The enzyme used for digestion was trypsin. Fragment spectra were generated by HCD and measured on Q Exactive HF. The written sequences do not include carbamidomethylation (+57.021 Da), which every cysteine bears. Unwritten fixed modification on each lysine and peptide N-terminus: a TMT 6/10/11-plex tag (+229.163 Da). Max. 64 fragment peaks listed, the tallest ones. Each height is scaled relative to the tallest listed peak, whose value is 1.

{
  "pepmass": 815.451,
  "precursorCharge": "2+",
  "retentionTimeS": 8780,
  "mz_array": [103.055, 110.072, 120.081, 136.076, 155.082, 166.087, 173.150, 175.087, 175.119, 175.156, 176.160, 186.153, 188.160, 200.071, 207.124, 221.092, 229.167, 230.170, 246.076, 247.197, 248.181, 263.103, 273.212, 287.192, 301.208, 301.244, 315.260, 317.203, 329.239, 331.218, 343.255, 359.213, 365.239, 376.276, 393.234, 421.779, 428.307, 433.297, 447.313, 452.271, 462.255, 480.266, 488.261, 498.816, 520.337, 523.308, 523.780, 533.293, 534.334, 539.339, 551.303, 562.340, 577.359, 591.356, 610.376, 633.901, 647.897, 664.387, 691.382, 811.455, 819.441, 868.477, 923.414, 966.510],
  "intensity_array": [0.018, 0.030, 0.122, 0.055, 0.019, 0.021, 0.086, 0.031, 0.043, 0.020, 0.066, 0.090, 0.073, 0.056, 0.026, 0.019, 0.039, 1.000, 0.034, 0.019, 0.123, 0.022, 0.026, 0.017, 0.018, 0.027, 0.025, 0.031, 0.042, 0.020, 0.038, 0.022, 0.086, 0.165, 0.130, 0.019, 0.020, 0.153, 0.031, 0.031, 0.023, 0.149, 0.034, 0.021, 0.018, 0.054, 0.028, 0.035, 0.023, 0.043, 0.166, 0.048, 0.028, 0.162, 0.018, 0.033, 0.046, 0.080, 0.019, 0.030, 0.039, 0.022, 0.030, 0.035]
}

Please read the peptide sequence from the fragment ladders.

With a charge of 2+, the precursor at m/z 815.451 amounts to 1628.887 Da as a neutral molecule.

Reading the y ions from the C-terminus, with water plus a proton (19.018) as the start:
y1 376.276: +357.258 = K(+229.16)
y2 433.297: +57.021 = G
y3 562.340: +129.043 = E
y4 691.382: +129.042 = E
y 819.441: +128.059 = a gap (could be Q, or A + G, in either order)
y 966.510: +147.069 = F
How far from the last y ion to MH+? 663.38 = residues not identified by this step

The b ladder begins at 1.007 (a proton) and is read from the N-terminus:
b1 393.234: +392.227 = Y with the terminal +229.16
b2 480.266: +87.032 = S
b3 551.303: +71.037 = A
b4 664.387: +113.084 = L/I
b5 811.455: +147.068 = F
b6 868.477: +57.022 = G

Between the cleavages of b 868.477 and y 691.382, by the precursor mass: 71.04 = A

The assignment is YSALFGAEEGK, and calculation gives its mass as 1628.882 Da. Note that the steps do not separate L from I.

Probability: 99%
Identified fragments: immonium F 120.081 | immonium Y 136.076 | cleaved tag 230.170 | a1 365.239 | y1 376.276 | b1 393.234 | y2 433.297 | a2 452.271 | b2-H2O 462.255 | b2 480.266 | a3 523.308 | b3-H2O 533.293 | b3 551.303 | y3 562.340 | b4 664.387 | y4 691.382 | b5 811.455 | y6 819.441 | b6 868.477 | y7 966.510